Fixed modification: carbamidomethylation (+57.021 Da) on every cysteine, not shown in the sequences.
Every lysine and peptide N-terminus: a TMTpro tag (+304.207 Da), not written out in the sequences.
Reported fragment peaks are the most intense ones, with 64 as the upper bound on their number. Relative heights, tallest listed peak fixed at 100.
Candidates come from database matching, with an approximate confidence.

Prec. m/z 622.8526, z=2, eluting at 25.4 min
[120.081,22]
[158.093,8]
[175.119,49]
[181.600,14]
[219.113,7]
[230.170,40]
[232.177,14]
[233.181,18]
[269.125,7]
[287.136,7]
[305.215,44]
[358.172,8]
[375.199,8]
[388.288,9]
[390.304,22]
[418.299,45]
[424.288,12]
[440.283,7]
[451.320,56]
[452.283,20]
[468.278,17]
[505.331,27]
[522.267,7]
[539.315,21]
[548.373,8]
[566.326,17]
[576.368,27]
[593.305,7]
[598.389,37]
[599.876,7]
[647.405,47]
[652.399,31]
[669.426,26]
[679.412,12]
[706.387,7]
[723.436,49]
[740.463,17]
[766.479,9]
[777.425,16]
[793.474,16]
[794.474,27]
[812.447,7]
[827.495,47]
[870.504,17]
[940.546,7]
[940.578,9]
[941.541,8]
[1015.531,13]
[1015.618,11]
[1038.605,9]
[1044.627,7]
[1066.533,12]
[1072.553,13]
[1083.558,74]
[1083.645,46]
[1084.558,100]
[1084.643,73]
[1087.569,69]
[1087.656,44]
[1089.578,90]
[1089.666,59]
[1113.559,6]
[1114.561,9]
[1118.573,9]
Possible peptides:
1. YALAFAER: confident
Modifications: only the fixed ones
Molecular formula: C52[13C]7H90N12[15N]2O15
Calculated mass: 1243.6886 Da
Precursor error: +1.7 ppm
Bond coverage: 7 of 7
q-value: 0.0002
Precursor neutral mass: 1243.691 Da
Specificity: one end was not made by the enzyme
What each peak is:
ion	m/z
y1	175.119
y3	375.199
y4	522.267
y5	593.305
y6	706.387
y7	777.425
b1	468.278
b2	539.315
b3	652.399
b4	723.436
b5	870.504
b6	941.541
y1-17	158.093
y2-17	287.136
y3-17	358.172
a1	440.283
F immonium	120.081
cleaved tag	305.215

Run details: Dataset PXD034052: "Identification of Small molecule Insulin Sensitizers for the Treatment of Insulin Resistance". Taxonomy: Mus musculus. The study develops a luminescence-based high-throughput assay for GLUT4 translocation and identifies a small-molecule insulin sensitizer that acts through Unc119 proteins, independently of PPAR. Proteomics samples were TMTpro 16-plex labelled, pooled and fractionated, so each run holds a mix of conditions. Experimental condition: multiplex: pooled TMTpro-16plex channels of mixed experimental conditions. The sample was digested using trypsin. Precursors were fragmented using HCD; instrument: Orbitrap Eclipse.